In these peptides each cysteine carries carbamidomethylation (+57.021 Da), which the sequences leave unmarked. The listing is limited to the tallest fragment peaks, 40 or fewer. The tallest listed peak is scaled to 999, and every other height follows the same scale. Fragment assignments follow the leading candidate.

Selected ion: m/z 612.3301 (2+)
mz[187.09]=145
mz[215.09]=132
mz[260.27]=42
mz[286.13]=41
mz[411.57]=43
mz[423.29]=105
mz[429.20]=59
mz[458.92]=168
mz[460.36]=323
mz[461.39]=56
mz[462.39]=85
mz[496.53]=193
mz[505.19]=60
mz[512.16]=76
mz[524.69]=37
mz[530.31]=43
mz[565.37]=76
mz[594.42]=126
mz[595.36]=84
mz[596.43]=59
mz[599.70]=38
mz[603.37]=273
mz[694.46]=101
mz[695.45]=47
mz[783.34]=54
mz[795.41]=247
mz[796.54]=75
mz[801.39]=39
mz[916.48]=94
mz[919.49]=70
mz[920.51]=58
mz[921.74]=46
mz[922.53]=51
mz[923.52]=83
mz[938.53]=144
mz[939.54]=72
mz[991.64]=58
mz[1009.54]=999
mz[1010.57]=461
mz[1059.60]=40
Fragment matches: 260.27 y2, 423.29 y3, 565.37 y5, 694.46 y6, 795.41 y7, 938.53 y8, 1009.54 y9, 505.19 y9^2+, 215.09 b2, 286.13 b3, 429.20 b4, 530.31 b5, 801.39 b8, 991.64 y9-H2O, 496.53 y9-H2O^2+, 512.16 b5-H2O, 783.34 b8-H2O, 1059.60 b10-H2O, 187.09 a2, 603.37 precursor-H2O^2+, 695.45 y6 isotope, 796.54 y7 isotope, 939.54 y8 isotope, 1010.57 y9 isotope
Sequences that fit:
* TIAE[Methyl]TEAAYLK (prob. 0.90)
Error: +0.9 ppm | Source protein: Microtubule nucleation factor SSNA1 (SSNA1, O43805) | Protein positions: 74-84 | Protein's organism: Homo sapiens | Observed mass: 1222.646 Da | Residues whose order the peaks leave open: T1-I2, L10-K11

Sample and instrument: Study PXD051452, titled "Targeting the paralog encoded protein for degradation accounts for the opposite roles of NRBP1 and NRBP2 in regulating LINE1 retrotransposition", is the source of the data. Material from Homo sapiens was analysed. Recorded for this sample: strain: MCF-7; material: cells; extract: immunoprecipitate, in-gel trypsin digest. The digest was prepared with trypsin. Fragment masses are of low resolution, good to about 0.5 m/z.